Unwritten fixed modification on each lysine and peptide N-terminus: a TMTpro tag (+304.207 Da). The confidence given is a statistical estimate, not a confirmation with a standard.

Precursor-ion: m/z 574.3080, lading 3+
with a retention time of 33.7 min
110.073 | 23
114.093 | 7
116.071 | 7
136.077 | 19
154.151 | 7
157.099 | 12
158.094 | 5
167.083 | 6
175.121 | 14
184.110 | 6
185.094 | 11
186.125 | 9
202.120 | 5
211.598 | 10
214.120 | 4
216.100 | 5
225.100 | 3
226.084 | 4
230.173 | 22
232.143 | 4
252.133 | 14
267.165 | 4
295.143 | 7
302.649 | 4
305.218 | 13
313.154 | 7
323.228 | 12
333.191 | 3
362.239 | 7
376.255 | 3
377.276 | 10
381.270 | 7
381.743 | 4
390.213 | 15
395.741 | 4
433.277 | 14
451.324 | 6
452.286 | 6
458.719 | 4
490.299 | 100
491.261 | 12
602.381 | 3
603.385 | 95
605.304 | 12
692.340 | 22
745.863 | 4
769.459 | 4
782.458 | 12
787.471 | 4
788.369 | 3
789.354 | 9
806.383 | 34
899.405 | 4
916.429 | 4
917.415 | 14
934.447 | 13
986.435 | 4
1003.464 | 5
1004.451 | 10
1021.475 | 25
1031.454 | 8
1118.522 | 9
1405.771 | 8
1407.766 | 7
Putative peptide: GAGLPSQNSNTGTGR - very high, 99%
Modifications: only the fixed ones | Calculated monoisotopic mass: 1719.8825 Da | Mass error: +11.4 ppm | Intensity explained: 67% | Cleavages seen: 14 of 14 | Protein's organism: Mus musculus | Stretches of unproven order: none
Peak assignments: {"internal PS-CO": 157.099, "y1-NH3": 158.094, "internal PS-H2O": 167.083, "y1": 175.121, "internal PS": 185.094, "internal SQ": 216.100, "y2": 232.143, "internal PSQ-H2O": 295.143, "tag ion": 305.218, "internal PSQ": 313.154, "y3": 333.191, "b1": 362.239, "y4": 390.213, "b2": 433.277, "y9-H2O++": 458.719, "b3": 490.299, "y5": 491.261, "b4": 603.385, "y6": 605.304, "y7": 692.340, "b6-H2O": 769.459, "b6": 787.471, "y8-H2O": 788.369, "y8-NH3": 789.354, "y8": 806.383, "y9-H2O": 916.429, "y9-NH3": 917.415, "y9": 934.447, "y10-H2O": 1003.464, "y10-NH3": 1004.451, "y10": 1021.475, "y11": 1118.522}

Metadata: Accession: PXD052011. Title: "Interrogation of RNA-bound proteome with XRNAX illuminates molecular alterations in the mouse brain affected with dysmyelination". The biological source of the sample is Mus musculus. Conditions of this sample: material: whole brain. Digestion: trypsin. Data were collected with HCD fragmentation on Q Exactive HF-X.